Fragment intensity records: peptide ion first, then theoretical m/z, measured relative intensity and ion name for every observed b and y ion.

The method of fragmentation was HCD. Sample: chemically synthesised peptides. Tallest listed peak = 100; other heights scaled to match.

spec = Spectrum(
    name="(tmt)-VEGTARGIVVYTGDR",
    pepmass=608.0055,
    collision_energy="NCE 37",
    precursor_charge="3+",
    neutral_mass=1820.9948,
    MZ=[175.119,329.239,347.167,422.248,448.215,450.759,458.281,507.301,515.303,556.835,603.833,606.369,611.278,616.350,682.868,687.387,687.901,710.347,738.425,747.389,809.415,824.449,922.499,979.521],
    RelativeIntensity=[100.0,12.5,5.6,19.4,9.7,5.6,13.9,6.9,5.6,18.1,2.8,31.9,29.2,13.9,16.7,9.7,13.9,27.8,6.9,9.7,20.8,31.9,5.6,13.9],
    ion=["y1","b1","y3","b6(2+)","y4","b7(2+)","b2","b8(2+)","b3","b9(2+)","y11(2+)","b10(2+)","y5","b4","y13(2+)","b5","b11(2+)","y6","b12(2+)","y14(2+)","y7","b14(2+)","y8","y9"]
)

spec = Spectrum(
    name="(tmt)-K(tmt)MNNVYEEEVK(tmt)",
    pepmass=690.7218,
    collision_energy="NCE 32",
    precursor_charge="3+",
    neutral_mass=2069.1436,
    MZ=[294.218,359.738,376.276,416.759,473.781,475.344,523.315,587.428,604.387,604.847,669.368,733.429,733.889,798.411,832.512,847.945,862.472,946.554,1025.535,1045.623,1124.604,1208.686,1238.647,1337.729,1352.690,1483.730],
    RelativeIntensity=[3.9,5.9,47.1,13.7,84.3,33.3,100.0,3.9,29.4,56.9,66.7,43.1,39.2,47.1,3.9,17.7,43.1,9.8,56.9,7.8,7.8,3.9,3.9,3.9,2.0,2.0],
    ion=["b1(2+)","b2(2+)","y1","b3(2+)","b4(2+)","y2","b5(2+)","b1","y3","b6(2+)","b7(2+)","y4","b8(2+)","b9(2+)","b3","b10(2+)","y5","b4","y6","b5","y7","b6","y8","b7","y9","y10"]
)

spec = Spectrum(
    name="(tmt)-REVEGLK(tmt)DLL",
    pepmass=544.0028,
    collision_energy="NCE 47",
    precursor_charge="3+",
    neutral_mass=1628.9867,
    MZ=[132.102,193.639,245.186,258.161,307.695,372.216,386.271,400.727,457.269,515.314,635.898,693.411,717.471,743.425,800.446,887.576,913.530],
    RelativeIntensity=[100.0,83.3,23.3,96.7,20.0,86.7,86.7,83.3,46.7,33.3,16.7,56.7,50.0,50.0,80.0,26.7,80.0],
    ion=["y1","b1(2+)","y2","b2(2+)","b3(2+)","b4(2+)","b1","b5(2+)","b6(2+)","b2","b7(2+)","b8(2+)","y4","b4","b5","y6","b6"]
)

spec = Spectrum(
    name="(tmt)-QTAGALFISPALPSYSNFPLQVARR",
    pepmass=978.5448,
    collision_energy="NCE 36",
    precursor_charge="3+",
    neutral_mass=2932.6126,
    MZ=[120.081,175.119,358.229,420.264,459.276,493.798,530.314,550.820,587.335,594.336,658.372,675.867,767.910,771.456,824.452,839.521,859.970,908.497,918.525,952.013,1031.609,1082.089,1100.632,1118.641,1138.631,1202.660,1238.179,1286.731,1288.703,1380.258,1399.815,1534.812],
    RelativeIntensity=[40.0,43.0,34.0,10.0,20.0,10.0,11.0,16.0,15.0,10.0,65.0,7.0,50.0,93.0,14.0,7.0,9.0,27.0,100.0,20.0,46.0,19.0,15.0,47.0,14.0,26.0,24.0,17.0,46.0,13.0,20.0,23.0],
    ion=["immonium F","y1","b1","y7(2+)","b2","y8(2+)","b3","y9(2+)","b4","y10(2+)","b5","y11(2+)","y13(2+)","b6","y14(2+)","y7","y15(2+)","y16(2+)","b7","y17(2+)","b8","y19(2+)","y9","b9","y20(2+)","y22(2+)","y23(2+)","b11","y24(2+)","b24(2+)","b12","y13"]
)

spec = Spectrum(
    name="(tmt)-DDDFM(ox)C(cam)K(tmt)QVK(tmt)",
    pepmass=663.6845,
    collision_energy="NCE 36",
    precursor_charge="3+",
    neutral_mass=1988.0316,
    MZ=[345.197,376.276,460.224,475.344,480.834,560.849,575.251,634.367,693.825,707.901,722.319,757.855,765.415,807.389,822.928,869.355,960.661,1029.385],
    RelativeIntensity=[28.1,53.1,49.0,25.0,26.0,21.9,100.0,2.1,4.2,16.7,15.6,7.3,8.3,10.4,5.2,2.1,3.1,1.0],
    ion=["b1","y1","b2","y2","y4(2+)","y5(2+)","b3","y6(2+)","b7(2+)","y7(2+)","b4","b8(2+)","y8(2+)","b9(2+)","y9(2+)","b5","y4","b6"]
)